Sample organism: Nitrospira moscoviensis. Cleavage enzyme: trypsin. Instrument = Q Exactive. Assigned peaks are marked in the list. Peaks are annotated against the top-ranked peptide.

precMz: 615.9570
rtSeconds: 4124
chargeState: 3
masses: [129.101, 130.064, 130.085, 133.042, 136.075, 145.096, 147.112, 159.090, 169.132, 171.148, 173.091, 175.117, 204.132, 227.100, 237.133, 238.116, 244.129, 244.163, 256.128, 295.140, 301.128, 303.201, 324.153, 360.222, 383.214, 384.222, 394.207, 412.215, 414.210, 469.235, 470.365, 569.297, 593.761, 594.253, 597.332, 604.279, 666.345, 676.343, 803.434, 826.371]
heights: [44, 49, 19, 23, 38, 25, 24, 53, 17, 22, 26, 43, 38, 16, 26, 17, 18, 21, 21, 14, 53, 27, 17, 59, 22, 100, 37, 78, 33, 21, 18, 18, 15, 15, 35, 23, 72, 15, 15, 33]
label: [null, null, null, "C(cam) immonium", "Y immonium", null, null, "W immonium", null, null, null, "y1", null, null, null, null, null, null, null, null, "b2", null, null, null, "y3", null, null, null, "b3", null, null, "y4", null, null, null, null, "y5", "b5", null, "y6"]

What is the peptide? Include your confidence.
YHLYVSWAC[Carbamidomethyl]PWAHR, secure, 99%

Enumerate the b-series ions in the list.
b2, b3 and b5.

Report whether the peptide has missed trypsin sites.
There are none.

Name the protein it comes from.
S-transferase (yqjG, A0A0K2GH94), residues 43 to 56.